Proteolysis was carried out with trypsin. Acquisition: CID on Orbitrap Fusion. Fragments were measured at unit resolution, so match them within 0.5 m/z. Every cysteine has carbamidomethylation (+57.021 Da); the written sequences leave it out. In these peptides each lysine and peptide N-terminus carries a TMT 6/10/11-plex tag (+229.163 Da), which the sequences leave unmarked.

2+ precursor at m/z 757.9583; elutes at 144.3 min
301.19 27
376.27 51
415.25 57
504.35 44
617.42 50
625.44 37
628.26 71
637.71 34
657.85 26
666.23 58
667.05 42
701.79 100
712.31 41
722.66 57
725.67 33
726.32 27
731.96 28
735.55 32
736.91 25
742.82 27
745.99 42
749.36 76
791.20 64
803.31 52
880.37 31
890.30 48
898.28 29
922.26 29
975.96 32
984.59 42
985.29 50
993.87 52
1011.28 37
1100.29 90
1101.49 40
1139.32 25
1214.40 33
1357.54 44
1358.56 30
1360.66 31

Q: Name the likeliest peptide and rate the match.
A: ANPLSWIQK 99%

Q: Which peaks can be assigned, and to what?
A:
- b(1), 301.19
- y(1), 376.27
- b(2), 415.25
- y(2), 504.35
- y(3), 617.42
- b(4), 625.44
- b(5), 712.31
- y(4), 803.31
- b(6)-H2O, 880.37
- y(5), 890.30
- b(6), 898.28
- y(7), 1100.29
- y(7) isotope, 1101.49
- b(8), 1139.32
- y(8), 1214.40

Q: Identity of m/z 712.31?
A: m/z 712.31 = b(5); the first 5 residues (ANPLS), charge 1+.

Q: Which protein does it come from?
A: Disco-interacting protein 2 homolog A (DIP2A, Q14689), residues 587 to 595.